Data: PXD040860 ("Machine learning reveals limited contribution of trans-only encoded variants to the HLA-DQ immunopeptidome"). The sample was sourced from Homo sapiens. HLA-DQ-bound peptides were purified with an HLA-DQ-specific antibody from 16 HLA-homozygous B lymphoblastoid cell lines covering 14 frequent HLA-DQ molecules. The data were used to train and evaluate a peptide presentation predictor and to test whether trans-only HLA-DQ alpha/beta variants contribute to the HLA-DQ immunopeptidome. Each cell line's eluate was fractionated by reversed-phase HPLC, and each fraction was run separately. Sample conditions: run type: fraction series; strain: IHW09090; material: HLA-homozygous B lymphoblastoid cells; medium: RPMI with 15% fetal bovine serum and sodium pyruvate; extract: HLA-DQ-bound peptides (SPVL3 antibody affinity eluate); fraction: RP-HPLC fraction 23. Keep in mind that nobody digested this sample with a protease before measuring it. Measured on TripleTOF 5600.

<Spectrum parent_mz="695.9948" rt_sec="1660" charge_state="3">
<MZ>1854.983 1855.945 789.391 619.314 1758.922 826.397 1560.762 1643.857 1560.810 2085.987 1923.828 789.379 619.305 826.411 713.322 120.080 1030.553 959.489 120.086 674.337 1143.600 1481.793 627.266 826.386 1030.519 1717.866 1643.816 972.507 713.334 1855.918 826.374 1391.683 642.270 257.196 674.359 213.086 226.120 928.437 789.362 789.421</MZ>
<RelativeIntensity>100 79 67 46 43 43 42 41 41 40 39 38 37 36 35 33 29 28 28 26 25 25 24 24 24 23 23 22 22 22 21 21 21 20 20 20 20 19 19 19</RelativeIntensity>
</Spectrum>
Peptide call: DDPDTEQAALAAVDYINKH
Assignment confidence: 90%
Could also be: none
PTMs: none; Molecular formula: C89H136N24O34; Error: -1.2 ppm; Intensity explained: 20%; Backbone bonds with an ion: 7 of 18; Protein's organism: Bos taurus; Observed mass: 2084.963 Da
Identified fragments:
  619.305 y17+++
  674.359 y5
  789.391 y6
  959.489 y8
  1030.519 y9
  1143.600 y10
  1643.857 y15
  1855.918 y17